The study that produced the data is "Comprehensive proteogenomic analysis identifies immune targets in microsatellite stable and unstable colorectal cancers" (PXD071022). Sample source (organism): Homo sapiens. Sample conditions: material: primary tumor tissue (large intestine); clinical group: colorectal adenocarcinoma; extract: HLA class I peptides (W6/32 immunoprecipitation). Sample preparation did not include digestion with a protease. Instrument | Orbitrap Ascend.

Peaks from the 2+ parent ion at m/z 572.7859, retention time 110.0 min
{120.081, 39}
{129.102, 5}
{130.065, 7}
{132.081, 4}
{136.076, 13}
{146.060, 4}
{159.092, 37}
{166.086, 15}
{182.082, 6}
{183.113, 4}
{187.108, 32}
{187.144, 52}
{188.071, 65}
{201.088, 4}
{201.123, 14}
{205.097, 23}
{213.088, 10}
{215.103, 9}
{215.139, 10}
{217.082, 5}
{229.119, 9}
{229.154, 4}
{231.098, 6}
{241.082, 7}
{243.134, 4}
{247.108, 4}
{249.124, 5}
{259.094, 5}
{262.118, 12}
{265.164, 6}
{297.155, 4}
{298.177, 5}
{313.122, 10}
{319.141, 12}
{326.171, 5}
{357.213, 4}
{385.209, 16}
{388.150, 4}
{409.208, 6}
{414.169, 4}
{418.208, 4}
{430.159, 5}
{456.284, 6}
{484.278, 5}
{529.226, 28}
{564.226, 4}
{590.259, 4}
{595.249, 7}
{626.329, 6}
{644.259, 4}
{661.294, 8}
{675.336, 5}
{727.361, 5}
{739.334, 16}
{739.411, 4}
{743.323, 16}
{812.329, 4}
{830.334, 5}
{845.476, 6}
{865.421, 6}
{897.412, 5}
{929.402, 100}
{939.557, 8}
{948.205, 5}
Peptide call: DVLGVADGVGGW 99%
Modified residues: none | Elemental formula: C51H77N13O17 | Monoisotopic mass: 1143.5560 Da | Mass error: +1.1 ppm | Share of listed intensity explained: 23% | Bond coverage: 8 of 11 | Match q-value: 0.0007 | Measured neutral mass: 1143.557 Da | Residues whose order the peaks leave open: D1-V2, L3-G4, D7-G8
Interpreted peaks:
159.09,imm(W)
187.11,a2
205.10,y1
385.21,b4
262.12,y2
319.14,y3
215.10,b2
661.29,y7
456.28,a5
727.36,b8
484.28,b5
590.26,y6
418.21,y4
357.21,a4